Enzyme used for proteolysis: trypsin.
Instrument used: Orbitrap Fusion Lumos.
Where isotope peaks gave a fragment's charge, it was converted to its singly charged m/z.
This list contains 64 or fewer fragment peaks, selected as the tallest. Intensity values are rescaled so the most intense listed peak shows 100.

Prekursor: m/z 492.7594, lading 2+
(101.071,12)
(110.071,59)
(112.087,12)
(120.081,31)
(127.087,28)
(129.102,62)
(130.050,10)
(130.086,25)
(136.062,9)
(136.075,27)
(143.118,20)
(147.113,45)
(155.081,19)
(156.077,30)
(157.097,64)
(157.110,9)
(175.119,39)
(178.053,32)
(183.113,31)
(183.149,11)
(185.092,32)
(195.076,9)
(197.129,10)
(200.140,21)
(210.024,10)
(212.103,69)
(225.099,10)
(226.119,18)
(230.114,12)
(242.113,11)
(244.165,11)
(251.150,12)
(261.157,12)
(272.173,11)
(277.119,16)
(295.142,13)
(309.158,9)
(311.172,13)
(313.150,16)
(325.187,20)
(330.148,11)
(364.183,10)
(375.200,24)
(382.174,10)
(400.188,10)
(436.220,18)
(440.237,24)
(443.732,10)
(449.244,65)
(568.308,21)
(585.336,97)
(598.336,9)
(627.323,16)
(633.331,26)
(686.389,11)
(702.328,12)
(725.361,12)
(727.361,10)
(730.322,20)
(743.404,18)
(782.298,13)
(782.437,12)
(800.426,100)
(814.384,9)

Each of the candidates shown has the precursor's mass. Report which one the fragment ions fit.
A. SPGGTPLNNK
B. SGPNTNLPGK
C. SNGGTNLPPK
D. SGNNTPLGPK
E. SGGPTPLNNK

The answer is A. b and y ions with a match: 11 for A, 4 for B, 3 for C, 3 for D and 7 for E.

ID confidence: 99%
Identified fragments:
| m/z | ion |
|---|---|
| 129.102 | y(1)-H2O |
| 130.086 | y(1)-NH3 |
| 147.113 | y(1) |
| 157.097 | a(2) |
| 185.092 | b(2) |
| 212.103 | internal-PGG |
| 242.113 | b(3) |
| 261.157 | y(2) |
| 313.150 | internal-PGGT |
| 325.187 | internal-PLN |
| 375.200 | y(3) |
| 382.174 | b(5)-H2O |
| 400.188 | b(5) |
| 440.237 | y(9)-H2O++ |
| 449.244 | y(9)++ |
| 568.308 | y(5)-NH3 |
| 585.336 | y(5) |
| 686.389 | y(6) |
| 743.404 | y(7) |
| 800.426 | y(8) |